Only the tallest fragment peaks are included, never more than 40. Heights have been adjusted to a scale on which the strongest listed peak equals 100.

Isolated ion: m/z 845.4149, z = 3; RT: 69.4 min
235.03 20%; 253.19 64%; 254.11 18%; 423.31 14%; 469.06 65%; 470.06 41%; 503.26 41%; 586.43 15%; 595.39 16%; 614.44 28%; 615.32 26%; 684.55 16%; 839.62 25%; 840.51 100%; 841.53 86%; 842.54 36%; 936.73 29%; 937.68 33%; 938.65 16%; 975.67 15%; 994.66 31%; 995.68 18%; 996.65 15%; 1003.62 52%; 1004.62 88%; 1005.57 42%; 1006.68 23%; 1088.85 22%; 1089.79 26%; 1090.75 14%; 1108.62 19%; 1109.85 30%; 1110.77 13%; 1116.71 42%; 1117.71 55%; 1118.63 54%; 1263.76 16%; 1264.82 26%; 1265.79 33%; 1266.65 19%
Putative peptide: RTENLPEYIFYDGPPFATGLPH [very strong]
Theoretical neutral mass: 2533.2278 Da
Error: -1.9 ppm
Explained intensity: 35%
Bond coverage: 10 of 21
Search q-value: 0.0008
Measured neutral mass: 2533.223 Da
Peptide ends: one end was not made by the enzyme
Ion assignments: y2 = 253.19, y4 = 423.31, y9^2+ = 469.06, a5 = 586.43, y6 = 595.39, b5 = 614.44, b7 = 840.51, y9 = 936.73, y10-18 or a8 = 975.67, b8 = 1003.62, y11 = 1108.62, b9 = 1116.71, b10 = 1263.76

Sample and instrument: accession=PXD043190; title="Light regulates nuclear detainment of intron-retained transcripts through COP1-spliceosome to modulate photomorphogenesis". The biological material was derived from Arabidopsis thaliana. The sample: genotype: DCS4 overexpression (Flag tag); treatment: immunoprecipitation bait DCS4 (Flag tag). Protease used: trypsin. The peptide ions were fragmented by HCD; the mass spectrometer was Orbitrap Fusion. Low-resolution MS/MS; allow 0.5 m/z on fragment masses.